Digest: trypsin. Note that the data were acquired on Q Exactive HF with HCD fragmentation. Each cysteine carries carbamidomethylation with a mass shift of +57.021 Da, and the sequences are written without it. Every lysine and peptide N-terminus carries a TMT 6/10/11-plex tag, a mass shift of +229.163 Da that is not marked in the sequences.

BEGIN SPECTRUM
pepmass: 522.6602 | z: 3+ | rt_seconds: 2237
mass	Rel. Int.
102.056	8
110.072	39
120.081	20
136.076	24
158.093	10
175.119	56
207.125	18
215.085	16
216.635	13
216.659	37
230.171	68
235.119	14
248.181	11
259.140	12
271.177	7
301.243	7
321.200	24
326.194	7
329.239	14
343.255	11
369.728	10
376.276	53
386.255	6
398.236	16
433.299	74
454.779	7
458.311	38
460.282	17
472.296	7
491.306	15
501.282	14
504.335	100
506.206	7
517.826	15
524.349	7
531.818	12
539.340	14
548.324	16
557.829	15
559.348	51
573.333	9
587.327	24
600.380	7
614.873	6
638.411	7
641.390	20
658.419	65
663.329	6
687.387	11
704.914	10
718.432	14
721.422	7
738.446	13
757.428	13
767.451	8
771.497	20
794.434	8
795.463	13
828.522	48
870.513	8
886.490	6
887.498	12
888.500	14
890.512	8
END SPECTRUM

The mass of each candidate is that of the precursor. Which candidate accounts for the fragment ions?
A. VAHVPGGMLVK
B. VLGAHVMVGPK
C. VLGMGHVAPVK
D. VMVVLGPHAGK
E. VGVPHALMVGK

D, sequence VMVVLGPHAGK. Count the b and y ions that match: 2 for A, 2 for B, 2 for C, 17 for D and 4 for E.

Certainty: 99%
Annotation: 110.072 imm(H), 207.125 int. PH-CO, 230.171 intact tag, 235.119 int. PH, 301.243 a1, 321.200 y4++, 329.239 b1, 369.728 y5++, 376.276 y1, 398.236 y6++, 433.299 y2, 454.779 y7++, 460.282 b2, 504.335 y3, 531.818 b8++, 559.348 b3, 641.390 y4, 658.419 b4, 721.422 y5-NH3, 738.446 y5, 771.497 b5, 795.463 y6, 828.522 b6